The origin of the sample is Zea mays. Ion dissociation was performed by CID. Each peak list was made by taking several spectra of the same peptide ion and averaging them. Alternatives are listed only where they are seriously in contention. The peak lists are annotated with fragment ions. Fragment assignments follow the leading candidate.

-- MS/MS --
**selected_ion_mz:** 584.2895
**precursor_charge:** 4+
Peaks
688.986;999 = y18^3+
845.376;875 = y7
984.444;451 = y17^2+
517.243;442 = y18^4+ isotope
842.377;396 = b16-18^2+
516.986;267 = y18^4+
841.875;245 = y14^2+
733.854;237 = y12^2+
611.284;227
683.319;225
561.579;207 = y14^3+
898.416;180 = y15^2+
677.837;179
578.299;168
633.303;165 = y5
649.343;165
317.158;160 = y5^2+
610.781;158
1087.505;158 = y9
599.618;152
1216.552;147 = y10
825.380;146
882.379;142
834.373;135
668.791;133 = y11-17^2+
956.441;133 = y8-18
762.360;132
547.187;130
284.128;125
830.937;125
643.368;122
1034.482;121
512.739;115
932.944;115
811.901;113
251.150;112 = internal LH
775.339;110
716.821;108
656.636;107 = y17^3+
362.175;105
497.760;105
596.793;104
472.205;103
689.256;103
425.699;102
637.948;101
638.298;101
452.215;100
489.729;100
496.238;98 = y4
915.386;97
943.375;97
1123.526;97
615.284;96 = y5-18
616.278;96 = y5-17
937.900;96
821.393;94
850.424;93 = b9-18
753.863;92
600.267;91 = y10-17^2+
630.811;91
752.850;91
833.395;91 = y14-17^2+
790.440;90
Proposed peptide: VAVPGDLSELHELEPDHYASR, probability 0.99
Molecular formula: C102H156N28O35
Intensity explained: 55%
Residues whose order the peaks leave open: V1-V3, G5-D6, S8-E9, L10-H11, L13-E14, P15-D16, Y18-R21